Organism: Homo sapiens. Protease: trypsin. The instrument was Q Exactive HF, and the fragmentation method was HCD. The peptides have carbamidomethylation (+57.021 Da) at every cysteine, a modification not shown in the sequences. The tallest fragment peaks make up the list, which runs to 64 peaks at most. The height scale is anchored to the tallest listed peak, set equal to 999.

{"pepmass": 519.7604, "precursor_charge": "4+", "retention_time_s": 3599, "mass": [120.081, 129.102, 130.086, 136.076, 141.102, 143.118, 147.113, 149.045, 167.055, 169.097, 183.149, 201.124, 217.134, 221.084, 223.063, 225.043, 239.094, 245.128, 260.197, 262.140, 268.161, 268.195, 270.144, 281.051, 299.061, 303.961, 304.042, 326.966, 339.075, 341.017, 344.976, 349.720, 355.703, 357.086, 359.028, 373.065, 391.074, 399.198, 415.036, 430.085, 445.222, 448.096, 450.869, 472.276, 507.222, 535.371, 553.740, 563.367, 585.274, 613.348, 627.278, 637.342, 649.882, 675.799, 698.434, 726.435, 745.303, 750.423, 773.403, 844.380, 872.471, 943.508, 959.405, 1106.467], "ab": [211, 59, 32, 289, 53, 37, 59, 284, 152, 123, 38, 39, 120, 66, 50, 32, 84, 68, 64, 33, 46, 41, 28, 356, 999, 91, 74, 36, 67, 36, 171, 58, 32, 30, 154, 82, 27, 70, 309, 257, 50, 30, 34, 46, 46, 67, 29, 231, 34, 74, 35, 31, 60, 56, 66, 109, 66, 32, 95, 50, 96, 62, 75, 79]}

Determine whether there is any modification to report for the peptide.
Nope.

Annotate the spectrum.
imm Y (136.076) | b5 (563.367) | imm F (120.081) | b6 (726.435) | y8 (1106.467) | y7 (959.405) | int(PRPVY) (613.348) | y3 (399.198) | a5 (535.371) | y5 (745.303) | a6 (698.434) | y1 (147.113) | y1-18 (129.102) | y10^2 (675.799) | y6 (844.380) | int(PFFD) (507.222) | a2 (183.149) | y9^2 (627.278) | y4 (585.274) | y10^3 (450.869) | y2 (262.140) | y1-17 (130.086) | y8^2 (553.740)

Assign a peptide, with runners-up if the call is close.
LPRPVYPFFDVCWHDK
Probability: 0.99